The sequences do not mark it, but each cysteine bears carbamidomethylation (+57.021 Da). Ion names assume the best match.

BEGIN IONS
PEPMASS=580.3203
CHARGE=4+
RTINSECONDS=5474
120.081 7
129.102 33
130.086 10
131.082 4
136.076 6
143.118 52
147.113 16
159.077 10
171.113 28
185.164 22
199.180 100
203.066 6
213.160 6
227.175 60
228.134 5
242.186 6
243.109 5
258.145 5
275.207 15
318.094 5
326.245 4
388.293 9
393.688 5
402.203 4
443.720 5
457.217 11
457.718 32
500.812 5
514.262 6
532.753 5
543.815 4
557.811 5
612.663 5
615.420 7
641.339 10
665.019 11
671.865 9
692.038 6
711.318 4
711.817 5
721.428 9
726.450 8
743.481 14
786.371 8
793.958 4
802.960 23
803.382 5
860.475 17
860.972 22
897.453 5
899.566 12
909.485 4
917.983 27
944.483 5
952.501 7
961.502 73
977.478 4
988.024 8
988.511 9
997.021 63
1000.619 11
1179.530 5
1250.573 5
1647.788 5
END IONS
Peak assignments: y1-H2O+ = 129.102, y1-NH3+ = 130.086, int. AS-CO = 131.082, imm(Y) = 136.076, int. VA-CO = 143.118, y1+ = 147.113, int. AS = 159.077, int. VA = 171.113, int. LV-CO = 185.164, a2+ = 199.180, int. SD = 203.066, int. LV = 213.160, b2+ = 227.175, int. VQ = 228.134, int. LK = 242.186, int. QN = 243.109, int. VAS = 258.145, y2+ = 275.207, int. SDD = 318.094, b3+ = 326.245, y3+ = 388.293, y9++ = 500.812, y5+ = 615.420, y17+++ = 641.339, y18+++ = 665.019, y13++ = 721.428, y6-NH3+ = 726.450, y6+ = 743.481, y14-H2O++ = 793.958, y14++ = 802.960, y15++ = 860.475, y15++ M+1 = 860.972, y8+ = 899.566, y16-NH3++ = 909.485, y16++ = 917.983, y17-H2O++ = 952.501, y17++ = 961.502, y18-H2O++ = 988.024, y18-NH3++ = 988.511, y18++ = 997.021, y9+ = 1000.619
Assignment: LLVASDDYGRDLTGVQNLLKK (90%)
Modifications: none; Formula: C102H172N28O33; Calculated monoisotopic mass: 2317.2642 Da; Precursor mass error: -5.2 ppm; Intensity explained: 83%; Backbone bonds with an ion: 14 of 20; Protein: Spectrin alpha chain isoform X1 (LOC113494614, A0A7E5VKL6); Residues: 1757-1777; Protein's organism: Trichoplusia ni; Precursor neutral mass: 2317.252 Da; Residues the ladder does not order: G9-L12, G14-V15, N17-L18

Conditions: The sample is from Trichoplusia ni. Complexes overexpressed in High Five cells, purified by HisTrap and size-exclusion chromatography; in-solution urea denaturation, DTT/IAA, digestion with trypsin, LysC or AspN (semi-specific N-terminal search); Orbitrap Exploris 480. The sample: strain: High Five cells; material: purified recombinant human UBR4/KCMF1/CALM1 complex with copurified insect proteins; extract: HisTrap affinity and size-exclusion purification. The digesting enzyme was trypsin. Instrument: Orbitrap Exploris 480, HCD.